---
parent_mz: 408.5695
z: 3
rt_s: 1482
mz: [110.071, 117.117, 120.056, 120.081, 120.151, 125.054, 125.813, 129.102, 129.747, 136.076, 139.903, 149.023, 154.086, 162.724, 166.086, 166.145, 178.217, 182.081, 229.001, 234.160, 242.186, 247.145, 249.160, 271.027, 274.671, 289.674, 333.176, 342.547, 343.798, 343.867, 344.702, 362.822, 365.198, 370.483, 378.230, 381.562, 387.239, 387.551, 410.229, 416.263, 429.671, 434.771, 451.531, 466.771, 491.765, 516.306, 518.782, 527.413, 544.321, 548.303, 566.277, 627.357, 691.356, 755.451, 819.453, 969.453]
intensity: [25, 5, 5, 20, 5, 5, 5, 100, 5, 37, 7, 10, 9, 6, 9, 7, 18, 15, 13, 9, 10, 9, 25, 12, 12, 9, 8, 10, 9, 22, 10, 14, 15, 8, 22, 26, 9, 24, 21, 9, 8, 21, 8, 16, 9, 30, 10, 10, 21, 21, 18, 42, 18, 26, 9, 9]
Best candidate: KYLKM[+15.9949]QQRI
Est. probability: 99%
Alternative assignments: none
Formula: C54H94N16O14S; Intensity explained: 34%; Bonds covered: 6 of 8; Protein: Retinol dehydrogenase 5 (RDH5, Q92781); Location: 244-252; Taxon: Homo sapiens; Measured neutral mass: 1222.687 Da; Order taken from the database: Q7-I9
Explained peaks: y3 = 416.263, y4 = 544.321, y5 = 691.356, y6 = 819.453, y6 2+ = 410.229, y7 2+ = 466.771, y8 2+ = 548.303, y5-CH4SO = 627.357, y6-CH4SO = 755.451, y6-CH4SO 2+ = 378.230, y7-CH4SO 2+ = 434.771, y8-CH4SO 2+ = 516.306, b3-H2O = 387.239, imm Y = 136.076

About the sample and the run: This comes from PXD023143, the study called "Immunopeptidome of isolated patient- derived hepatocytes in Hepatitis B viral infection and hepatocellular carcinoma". This one is from Homo sapiens. The sample: extract: HLA-I bound peptides (immunoprecipitation). The spectra come from peptides that were not subjected to protease digestion. Fragmentation by HCD; spectra measured on Orbitrap Fusion Lumos.